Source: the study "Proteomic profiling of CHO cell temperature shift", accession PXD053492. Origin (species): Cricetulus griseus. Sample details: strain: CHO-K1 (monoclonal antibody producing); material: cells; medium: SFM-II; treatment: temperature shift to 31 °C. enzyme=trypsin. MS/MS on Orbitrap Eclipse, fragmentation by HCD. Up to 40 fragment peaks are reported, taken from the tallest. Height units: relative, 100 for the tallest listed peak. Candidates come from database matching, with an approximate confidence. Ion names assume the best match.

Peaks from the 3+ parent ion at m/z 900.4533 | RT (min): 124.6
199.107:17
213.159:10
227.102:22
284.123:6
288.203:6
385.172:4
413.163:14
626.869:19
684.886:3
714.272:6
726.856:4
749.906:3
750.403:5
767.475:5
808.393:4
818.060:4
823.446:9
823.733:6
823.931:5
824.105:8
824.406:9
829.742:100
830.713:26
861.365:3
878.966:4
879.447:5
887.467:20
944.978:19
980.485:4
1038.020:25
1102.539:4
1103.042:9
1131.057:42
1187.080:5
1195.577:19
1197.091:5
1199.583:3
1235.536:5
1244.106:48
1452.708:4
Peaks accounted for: 288.20 [y2 +LR]; 767.48 [y7]; 626.87 [y11^2]; 749.91 [y13^2 +MD]; 823.45 [y14^2 +F]; 887.47 [y15^2 +Q]; 944.98 [y16^2 +D]; 1038.02 [y17^2 +W]; 1102.54 [y18^2 +E]; 1131.06 [y19^2 +G]; 1195.58 [y20^2 +E]; 1244.11 [y21^2 +P]; 213.16 [b2 +IV]; 878.97 [y15-17^2]; 199.11 [internal PE-28]; 227.10 [internal PE]; 284.12 [internal PEG]; 413.16 [internal PEGE]; 714.27 [internal PEGEWD]; 750.40 [y13^2 M+1]; 1103.04 [y18^2 M+1]
Interpretation: IVPEGEWDQFMDSLREPLPATLR
Conf.: 99%
Could also be: -
Elemental formula: C121H187N31O37S; Monoisotopic mass: 2698.3425 Da; Matched intensity: 60%; Bonds covered: 12 of 22; Protein's organism: Cricetulus griseus; Precursor neutral mass: 2698.338 Da; Order not shown by the fragments: I1-V2, M11-D12, S13-E16, P17-T21, L22-R23